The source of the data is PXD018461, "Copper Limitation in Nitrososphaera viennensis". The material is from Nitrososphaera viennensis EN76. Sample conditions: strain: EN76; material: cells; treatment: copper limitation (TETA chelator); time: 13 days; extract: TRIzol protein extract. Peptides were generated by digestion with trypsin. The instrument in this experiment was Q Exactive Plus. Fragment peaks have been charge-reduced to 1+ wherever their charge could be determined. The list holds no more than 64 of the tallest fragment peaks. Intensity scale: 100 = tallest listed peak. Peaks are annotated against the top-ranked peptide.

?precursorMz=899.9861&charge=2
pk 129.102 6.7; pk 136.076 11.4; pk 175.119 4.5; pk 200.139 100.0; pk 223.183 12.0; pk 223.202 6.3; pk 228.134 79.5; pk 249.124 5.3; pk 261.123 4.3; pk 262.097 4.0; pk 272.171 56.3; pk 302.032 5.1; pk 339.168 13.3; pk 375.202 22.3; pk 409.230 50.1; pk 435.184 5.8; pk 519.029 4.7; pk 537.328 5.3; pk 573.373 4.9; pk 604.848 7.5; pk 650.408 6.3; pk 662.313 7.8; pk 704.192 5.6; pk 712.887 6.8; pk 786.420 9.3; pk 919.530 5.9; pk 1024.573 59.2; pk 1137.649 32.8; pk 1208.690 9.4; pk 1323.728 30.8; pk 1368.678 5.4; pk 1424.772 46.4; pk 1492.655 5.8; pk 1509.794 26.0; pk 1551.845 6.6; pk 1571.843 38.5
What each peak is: 175.119 y1; 272.171 y2; 409.230 y3; 537.328 y4; 650.408 y5; 1024.573 y8; 1137.649 y9; 1208.690 y10; 604.848 y10++; 1323.728 y11; 1424.772 y12; 712.887 y12++; 1571.843 y13; 786.420 y13++; 228.134 b2; 375.202 b3; 662.313 b6; 1509.794 b13-H2O; 200.139 a2; 249.124 internal FT; 435.184 internal FTDA
Top hit: NIFTDALC[Carbamidomethyl]TLLKHPR
Conf.: 99%
Chemical formula: C80H131N23O22S | Error: +0.9 ppm | Organism: Nitrososphaera viennensis | Order not shown by the fragments: N1-I2, C8-L10